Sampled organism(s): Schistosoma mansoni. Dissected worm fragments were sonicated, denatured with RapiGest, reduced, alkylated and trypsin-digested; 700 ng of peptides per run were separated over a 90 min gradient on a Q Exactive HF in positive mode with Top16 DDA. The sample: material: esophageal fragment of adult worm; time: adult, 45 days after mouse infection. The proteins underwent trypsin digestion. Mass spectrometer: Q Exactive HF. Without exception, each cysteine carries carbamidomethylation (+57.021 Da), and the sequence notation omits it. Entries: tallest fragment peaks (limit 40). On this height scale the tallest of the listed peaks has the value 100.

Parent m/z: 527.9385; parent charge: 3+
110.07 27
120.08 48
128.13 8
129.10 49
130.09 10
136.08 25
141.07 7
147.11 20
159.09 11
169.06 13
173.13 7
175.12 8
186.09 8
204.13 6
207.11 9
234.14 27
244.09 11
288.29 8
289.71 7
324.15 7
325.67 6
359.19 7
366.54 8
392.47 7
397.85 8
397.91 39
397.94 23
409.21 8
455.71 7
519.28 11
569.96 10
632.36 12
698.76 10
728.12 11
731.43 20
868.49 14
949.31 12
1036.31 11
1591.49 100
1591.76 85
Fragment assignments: 147.11 (y_1 +K), 234.14 (y_2 +S), 519.28 (y_5 +GVE), 632.36 (y_6 +L), 731.43 (y_7 +V), 868.49 (y_8 +H), 186.09 (b_2 +AN), 129.10 (y_1-H2O), 130.09 (y_1-NH3), 169.06 (b_2-NH3), 110.07 (imm(H)), 159.09 (imm(W))
Proposed peptide: ANENVWHVLGVESK, very strong, 99%
Mods: none
Elemental formula: C70H108N20O22
Calculated mass: 1580.7947 Da
Precursor error: -0.7 ppm
Observed mass: 1580.794 Da
Order taken from the database: A1-N2, E3-W6, G10-E12